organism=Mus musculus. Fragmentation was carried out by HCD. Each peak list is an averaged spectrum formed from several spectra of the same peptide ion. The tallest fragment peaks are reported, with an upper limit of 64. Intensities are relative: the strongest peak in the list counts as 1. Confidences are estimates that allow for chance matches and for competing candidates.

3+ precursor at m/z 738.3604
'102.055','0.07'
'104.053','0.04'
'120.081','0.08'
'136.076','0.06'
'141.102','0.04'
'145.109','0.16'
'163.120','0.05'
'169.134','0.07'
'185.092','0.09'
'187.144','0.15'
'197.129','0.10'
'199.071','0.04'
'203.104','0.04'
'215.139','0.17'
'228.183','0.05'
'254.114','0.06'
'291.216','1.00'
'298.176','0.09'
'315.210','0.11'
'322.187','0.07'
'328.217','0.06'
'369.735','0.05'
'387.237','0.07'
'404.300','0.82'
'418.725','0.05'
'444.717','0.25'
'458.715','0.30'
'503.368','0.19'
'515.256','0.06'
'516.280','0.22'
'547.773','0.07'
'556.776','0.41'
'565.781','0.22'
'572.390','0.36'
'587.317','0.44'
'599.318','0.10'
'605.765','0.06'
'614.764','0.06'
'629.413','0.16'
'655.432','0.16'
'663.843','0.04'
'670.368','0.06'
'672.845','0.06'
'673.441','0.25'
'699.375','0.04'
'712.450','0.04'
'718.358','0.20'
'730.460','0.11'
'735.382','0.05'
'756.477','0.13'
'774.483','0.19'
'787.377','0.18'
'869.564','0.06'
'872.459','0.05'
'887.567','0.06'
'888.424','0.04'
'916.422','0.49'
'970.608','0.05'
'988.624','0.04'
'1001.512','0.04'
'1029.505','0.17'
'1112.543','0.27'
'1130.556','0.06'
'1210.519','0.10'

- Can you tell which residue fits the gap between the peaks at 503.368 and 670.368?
  A gap of 167.000 fits serine (S) with phosphorylation, residue mass 166.998.

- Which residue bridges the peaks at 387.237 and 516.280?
  Difference 129.043, in line with glutamate (E) (residue mass 129.043).

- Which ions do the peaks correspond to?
  291.216 -> y1, 404.300 -> y2, 503.368 -> y3, 670.368 -> y4, 872.459 -> y6, 387.237 -> b2, 516.280 -> b3, 587.317 -> b4, 718.358 -> b5, 572.390 -> y4-H3PO4, 673.441 -> y5-H3PO4, 774.483 -> y6-H3PO4, 887.567 -> y7-H3PO4, 988.624 -> y8-H3PO4, 699.375 -> y11-H3PO4++, 787.377 -> b6-H3PO4, 916.422 -> b7-H3PO4, 1029.505 -> b8-H3PO4, 1130.556 -> b9-H3PO4, 1210.519 -> b9-H2O, 185.092 -> int TT-H2O, 187.144 -> int LT-CO, 197.129 -> int LT-H2O, 203.104 -> int TT, 215.139 -> int LT, 102.055 -> imm(E), 104.053 -> imm(M), 145.109 -> tag ion

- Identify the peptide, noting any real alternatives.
  [iTRAQ4plex]-LEEAMS[Phospho]ELTLTTS[Phospho]VLK[iTRAQ4plex]
ID confidence: 0.98

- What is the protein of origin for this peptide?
  Tetratricopeptide repeat protein 7A (Ttc7a, Q8BGB2), residues 685 to 700.

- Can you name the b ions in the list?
  b2, b3, b4 and b5.

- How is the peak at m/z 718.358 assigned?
  m/z 718.358 = b5; the first 5 residues (LEEAM), charge 1+.